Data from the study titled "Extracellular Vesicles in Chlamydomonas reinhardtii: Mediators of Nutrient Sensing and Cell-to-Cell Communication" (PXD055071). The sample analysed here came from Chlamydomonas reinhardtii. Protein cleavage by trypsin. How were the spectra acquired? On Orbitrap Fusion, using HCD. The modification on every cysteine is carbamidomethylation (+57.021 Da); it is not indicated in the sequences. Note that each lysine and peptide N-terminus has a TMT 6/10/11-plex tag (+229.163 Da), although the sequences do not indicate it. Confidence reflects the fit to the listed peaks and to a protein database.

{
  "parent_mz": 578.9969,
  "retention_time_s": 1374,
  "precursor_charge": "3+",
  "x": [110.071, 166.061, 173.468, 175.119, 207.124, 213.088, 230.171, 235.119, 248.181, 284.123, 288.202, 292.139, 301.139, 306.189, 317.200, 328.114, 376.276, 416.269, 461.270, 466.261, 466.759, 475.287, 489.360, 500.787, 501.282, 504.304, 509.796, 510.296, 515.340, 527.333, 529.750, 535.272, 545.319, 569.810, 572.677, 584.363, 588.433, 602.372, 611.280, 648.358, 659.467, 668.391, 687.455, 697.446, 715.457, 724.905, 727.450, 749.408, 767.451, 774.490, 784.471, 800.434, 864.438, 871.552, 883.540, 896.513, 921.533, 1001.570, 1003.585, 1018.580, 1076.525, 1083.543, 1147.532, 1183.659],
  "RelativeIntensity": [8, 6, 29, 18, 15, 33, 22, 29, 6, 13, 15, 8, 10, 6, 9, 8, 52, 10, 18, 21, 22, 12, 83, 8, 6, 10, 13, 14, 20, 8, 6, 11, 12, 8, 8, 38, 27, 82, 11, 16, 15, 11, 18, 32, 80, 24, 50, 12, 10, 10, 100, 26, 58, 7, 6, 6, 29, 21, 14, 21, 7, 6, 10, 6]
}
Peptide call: M(ox)TGLTDPDAVLK, probability 99%
Theoretical neutral mass: 1733.9639 Da
Share of listed intensity explained: 32%
Bond coverage: 9 of 11
Protein match: Pherophorin domain-containing protein (CHLRE_11g468800v5, A0A2K3D874)
Location: 285-296
Taxon: Chlamydomonas reinhardtii
Measured neutral mass: 1733.969 Da
Residues the ladder does not order: M1-G3
Peak assignments: 376.276 is y1 | 489.360 is y2 | 588.433 is y3 | 659.467 is y4 | 774.490 is y5 | 871.552 is y6 | 535.272 is b3 | 648.358 is b4 | 749.408 is b5 | 864.438 is b6 | 1076.525 is b8 | 1147.532 is b9 | 1183.659 is y9-NH3 | 584.363 is b4-CH4SO | 800.434 is b6-CH4SO | 284.123 is int. PDA | 328.114 is int. DPD | 230.171 is intact tag
Probable co-eluting peptide: SVVSIPHGPSIIAAR, charge 3, m/z 578.35; its peaks: 175.119 is y1 | 416.269 is b2 | 515.340 is b3 | 602.372 is b4 | 715.457 is b5 | 727.450 is y7 | 784.471 is y8 | 921.533 is y9 | 1018.580 is y10